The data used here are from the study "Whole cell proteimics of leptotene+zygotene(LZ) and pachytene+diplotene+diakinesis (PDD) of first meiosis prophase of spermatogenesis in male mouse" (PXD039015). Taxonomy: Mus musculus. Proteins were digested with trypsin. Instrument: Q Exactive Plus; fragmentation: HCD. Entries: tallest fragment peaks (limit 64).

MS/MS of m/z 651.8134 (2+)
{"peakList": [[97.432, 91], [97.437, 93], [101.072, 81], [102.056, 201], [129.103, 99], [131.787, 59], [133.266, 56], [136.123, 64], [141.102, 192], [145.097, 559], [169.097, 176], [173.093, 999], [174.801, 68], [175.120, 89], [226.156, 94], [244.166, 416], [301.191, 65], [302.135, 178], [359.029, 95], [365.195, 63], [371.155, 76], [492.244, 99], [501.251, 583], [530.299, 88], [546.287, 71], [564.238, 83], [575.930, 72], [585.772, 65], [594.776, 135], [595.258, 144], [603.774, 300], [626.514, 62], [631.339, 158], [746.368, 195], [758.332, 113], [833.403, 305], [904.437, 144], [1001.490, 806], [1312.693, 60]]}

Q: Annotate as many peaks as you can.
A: {"y2": 244.166, "y5": 530.299, "y6": 631.339, "y7": 746.368, "y8": 833.403, "y9": 904.437, "y10": 1001.490, "y10²⁺": 501.251, "b2": 173.093, "b3": 302.135, "y1-H2O": 129.103, "y2-H2O": 226.156, "y10-H2O²⁺": 492.244, "a2": 145.097, "int(PA-CO)": 141.102, "int(PA)": 169.097, "int(PASD)": 371.155, "immonium Q": 101.072, "immonium E": 102.056}

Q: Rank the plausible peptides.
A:
#1 TAEPASDTSAQPK, 0.99